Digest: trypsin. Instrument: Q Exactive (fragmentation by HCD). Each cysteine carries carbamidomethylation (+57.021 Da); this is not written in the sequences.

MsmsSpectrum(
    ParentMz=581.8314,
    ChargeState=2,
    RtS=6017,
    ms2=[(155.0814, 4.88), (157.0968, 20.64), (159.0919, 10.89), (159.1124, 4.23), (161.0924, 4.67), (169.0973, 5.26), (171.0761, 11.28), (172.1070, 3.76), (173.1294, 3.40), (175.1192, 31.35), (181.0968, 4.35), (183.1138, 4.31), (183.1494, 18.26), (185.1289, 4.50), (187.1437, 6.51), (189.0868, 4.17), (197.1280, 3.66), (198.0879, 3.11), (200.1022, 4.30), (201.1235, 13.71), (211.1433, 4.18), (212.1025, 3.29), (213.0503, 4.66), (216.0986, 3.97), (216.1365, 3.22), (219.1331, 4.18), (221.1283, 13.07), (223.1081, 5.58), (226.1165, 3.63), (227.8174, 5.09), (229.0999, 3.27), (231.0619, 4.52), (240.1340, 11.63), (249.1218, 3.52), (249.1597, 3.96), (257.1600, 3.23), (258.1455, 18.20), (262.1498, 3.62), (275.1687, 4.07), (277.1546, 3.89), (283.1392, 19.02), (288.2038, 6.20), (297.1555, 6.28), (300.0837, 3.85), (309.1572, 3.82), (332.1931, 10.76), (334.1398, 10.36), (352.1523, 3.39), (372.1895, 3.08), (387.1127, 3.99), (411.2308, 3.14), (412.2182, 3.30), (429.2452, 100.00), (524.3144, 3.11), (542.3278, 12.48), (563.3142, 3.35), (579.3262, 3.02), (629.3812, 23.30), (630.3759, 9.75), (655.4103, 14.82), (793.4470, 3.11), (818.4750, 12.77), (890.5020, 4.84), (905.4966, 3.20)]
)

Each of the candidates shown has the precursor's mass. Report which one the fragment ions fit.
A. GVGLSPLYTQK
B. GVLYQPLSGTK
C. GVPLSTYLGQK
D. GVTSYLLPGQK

D
Matching b and y ions: 2 for A, 1 for B, 3 for C and 9 for D.

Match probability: 99%
Peak identities:
y4: 429.25
b2: 157.10
PGQ internal: 283.14
b3: 258.15
y6: 655.41
y7: 818.48
y5: 542.33
b3-H2O: 240.13
y3: 332.19
TSY-H2O internal: 334.14
y2: 275.17
TSY internal: 352.15
y4-NH3: 412.22
y2-H2O: 257.16
y8: 905.50
y4-H2O: 411.23